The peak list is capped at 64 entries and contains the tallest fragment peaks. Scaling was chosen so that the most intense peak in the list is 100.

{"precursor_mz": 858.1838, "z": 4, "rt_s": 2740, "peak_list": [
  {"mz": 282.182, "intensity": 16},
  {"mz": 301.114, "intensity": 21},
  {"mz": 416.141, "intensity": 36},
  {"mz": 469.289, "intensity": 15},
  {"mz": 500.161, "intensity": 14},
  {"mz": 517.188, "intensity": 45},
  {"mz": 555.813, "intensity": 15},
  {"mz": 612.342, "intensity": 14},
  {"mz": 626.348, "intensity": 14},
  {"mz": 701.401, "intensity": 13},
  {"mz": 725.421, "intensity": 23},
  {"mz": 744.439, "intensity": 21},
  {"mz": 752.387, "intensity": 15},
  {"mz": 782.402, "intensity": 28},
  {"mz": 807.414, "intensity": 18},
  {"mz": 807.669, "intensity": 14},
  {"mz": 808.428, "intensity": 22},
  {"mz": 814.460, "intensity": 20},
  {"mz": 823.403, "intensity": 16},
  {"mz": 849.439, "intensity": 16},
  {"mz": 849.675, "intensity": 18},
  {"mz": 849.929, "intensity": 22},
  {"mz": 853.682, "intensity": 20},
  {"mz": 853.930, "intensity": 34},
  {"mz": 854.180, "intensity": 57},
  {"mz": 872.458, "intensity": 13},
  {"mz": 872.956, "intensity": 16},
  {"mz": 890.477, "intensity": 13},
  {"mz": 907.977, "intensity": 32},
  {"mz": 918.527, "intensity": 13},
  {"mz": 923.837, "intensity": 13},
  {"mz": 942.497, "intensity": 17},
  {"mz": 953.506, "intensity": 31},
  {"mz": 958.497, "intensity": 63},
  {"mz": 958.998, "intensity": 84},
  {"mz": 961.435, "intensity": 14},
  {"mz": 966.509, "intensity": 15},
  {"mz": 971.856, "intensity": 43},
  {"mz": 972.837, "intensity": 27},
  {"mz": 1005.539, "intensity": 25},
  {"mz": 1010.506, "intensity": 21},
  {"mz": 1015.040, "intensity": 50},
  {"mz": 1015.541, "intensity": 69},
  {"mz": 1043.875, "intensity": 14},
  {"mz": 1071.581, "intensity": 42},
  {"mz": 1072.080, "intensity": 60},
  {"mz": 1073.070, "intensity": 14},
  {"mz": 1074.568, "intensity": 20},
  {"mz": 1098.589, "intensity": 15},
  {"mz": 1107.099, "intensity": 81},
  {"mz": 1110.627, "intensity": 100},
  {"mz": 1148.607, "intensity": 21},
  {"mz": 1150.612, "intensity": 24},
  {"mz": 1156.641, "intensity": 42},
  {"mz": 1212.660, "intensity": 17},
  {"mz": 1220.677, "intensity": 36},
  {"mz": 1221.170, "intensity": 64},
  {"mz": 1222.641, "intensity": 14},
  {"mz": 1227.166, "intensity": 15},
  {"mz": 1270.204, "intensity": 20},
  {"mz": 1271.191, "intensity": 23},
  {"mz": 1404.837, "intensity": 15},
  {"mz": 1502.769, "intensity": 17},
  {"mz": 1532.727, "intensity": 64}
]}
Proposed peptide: DANDTGSTEVQVALLTAQINHLQGHFAEH[+57.0215]KK, probability 35% or DANDTGSTEVQVALLTAQINHLQGHFAEHK[+57.0215]K, probability 15% or DANDTGSTEVQVALLTAQINHLQGH[+57.0215]FAEHKK, probability 10% or DANDTGSTEVQVALLTAQINH[+57.0215]LQGHFAEHKK, probability 5%
These differ only in where the modification sits.
Neutral mass: 3428.706 Da
Annotation (first sequence):
| m/z | ion |
|---|---|
| 469.289 | y3 |
| 953.506 | y7 |
| 1010.506 | y8 |
| 1502.769 | y12 |
| 808.428 | y13²⁺ |
| 872.458 | y14²⁺ |
| 907.977 | y15²⁺ |
| 958.497 | y16²⁺ |
| 1015.040 | y17²⁺ |
| 1071.581 | y18²⁺ |
| 1107.099 | y19²⁺ |
| 1156.641 | y20²⁺ |
| 1220.677 | y21²⁺ |
| 1270.204 | y22²⁺ |
| 923.837 | y24³⁺ |
| 971.856 | y26³⁺ |
| 1005.539 | y27³⁺ |
| 1043.875 | y28³⁺ |
| 301.114 | b3 |
| 416.141 | b4 |
| 517.188 | b5 |
| 1098.589 | y19-NH3²⁺ |
| 500.161 | b5-NH3 |
| 853.682 | p-H2O⁴⁺ |
| 853.930 | p-NH3⁴⁺ |
| 854.180 | p-NH3⁴⁺ iso1 |
| 872.956 | y14²⁺ iso1 |
| 958.998 | y16²⁺ iso1 |
| 1015.541 | y17²⁺ iso1 |
| 1072.080 | y18²⁺ iso1 |
| 1221.170 | y21²⁺ iso1 |

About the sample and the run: Sample conditions: method: data-dependent acquisition. Proteins were subjected to digestion with trypsin. Fragment ions were generated by HCD.